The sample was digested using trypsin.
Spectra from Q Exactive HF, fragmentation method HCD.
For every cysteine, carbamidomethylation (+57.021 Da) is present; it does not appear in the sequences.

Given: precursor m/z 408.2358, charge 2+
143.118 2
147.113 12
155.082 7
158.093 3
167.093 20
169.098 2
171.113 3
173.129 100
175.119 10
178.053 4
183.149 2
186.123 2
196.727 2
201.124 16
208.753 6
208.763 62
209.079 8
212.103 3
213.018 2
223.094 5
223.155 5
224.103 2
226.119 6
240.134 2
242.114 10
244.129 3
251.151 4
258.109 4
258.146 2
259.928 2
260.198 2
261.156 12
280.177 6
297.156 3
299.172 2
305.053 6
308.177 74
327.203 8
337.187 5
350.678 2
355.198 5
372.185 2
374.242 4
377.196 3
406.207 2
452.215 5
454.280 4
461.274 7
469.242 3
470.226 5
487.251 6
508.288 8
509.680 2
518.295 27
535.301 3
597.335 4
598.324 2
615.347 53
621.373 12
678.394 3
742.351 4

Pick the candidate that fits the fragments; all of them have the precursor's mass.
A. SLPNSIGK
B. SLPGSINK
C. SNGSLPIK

The answer is B. b and y ion matches: 5 for A, 9 for B and 2 for C.

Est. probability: 99%
Ion assignments:
m/z 147.11: y1
m/z 155.08: int. PG
m/z 173.13: a2
m/z 201.12: b2
m/z 224.10: int. PGS-H2O
m/z 240.13: int. GSI-H2O
m/z 242.11: int. PGS
m/z 244.13: y2-NH3
m/z 258.15: int. GSI
m/z 261.16: y2
m/z 299.17: y6-H2O²⁺
m/z 308.18: y6²⁺
m/z 327.20: a4
m/z 337.19: b4-H2O
m/z 355.20: b4
m/z 374.24: y3
m/z 461.27: y4
m/z 469.24: int. PGSIN
m/z 518.30: y5
m/z 597.34: y6-H2O
m/z 598.32: y6-NH3
m/z 615.35: y6